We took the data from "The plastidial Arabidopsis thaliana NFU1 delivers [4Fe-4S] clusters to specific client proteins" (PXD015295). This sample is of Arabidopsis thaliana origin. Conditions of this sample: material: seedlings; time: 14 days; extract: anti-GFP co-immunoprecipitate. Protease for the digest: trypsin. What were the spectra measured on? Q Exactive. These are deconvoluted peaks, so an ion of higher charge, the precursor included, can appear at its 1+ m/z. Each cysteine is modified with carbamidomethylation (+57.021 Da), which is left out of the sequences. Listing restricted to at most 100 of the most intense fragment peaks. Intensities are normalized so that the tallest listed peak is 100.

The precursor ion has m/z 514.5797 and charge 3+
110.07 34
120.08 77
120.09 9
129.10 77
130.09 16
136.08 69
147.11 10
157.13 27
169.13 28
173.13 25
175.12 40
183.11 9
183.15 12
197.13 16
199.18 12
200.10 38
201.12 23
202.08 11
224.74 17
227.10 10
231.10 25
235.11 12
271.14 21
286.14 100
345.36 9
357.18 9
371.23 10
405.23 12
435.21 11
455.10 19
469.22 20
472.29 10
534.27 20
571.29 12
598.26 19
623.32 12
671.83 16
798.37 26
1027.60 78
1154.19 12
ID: AQALGDTSSLEFM[Oxidation]R
Estimated probability: 90%
Modified residues: oxidation on M13
Formula: C64H104N18O24S
Error: -1.2 ppm
Backbone bonds with an ion: 6 of 13
Matched peaks: 286.14 is int LGD | 120.08 is immonium F | 175.12 is y1 | 200.10 is b2 | 798.37 is y6 | 271.14 is b3 | 469.22 is y3 | 534.27 is y4-CH4SO | 598.26 is y4 | 671.83 is y12++ | 405.23 is y3-CH4SO | 235.11 is y3++ | 357.18 is int ALGD